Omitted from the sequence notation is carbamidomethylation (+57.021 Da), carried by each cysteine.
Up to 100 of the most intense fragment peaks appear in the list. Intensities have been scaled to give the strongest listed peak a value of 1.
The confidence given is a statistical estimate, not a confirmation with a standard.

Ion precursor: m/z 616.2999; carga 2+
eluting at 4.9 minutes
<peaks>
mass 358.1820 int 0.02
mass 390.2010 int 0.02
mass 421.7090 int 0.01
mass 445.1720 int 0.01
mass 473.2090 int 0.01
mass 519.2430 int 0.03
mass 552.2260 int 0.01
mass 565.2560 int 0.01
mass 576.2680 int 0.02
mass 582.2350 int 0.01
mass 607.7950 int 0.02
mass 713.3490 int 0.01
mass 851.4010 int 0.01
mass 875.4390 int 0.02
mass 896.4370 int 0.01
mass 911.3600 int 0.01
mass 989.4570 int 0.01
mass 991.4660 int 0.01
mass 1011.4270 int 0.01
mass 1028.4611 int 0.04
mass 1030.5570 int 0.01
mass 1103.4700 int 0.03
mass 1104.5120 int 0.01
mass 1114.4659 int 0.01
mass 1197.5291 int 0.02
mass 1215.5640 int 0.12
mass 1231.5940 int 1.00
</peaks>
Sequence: KNDNLQEADGK (0.80)
Observed mass: 1230.585 Da
Fragment assignments:
- y(4), 390.20
- b(7)^2, 421.71
- y(5), 519.24
- prec-17^2, 607.80
- b(6), 713.35
- y(9), 989.46
- b(9)-17, 1011.43
- b(9), 1028.46
- prec, 1231.59

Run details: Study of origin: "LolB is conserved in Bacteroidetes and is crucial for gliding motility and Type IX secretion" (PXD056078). Derived from Flavobacterium johnsoniae. The sample was digested using trypsin. Data were collected on timsTOF Pro.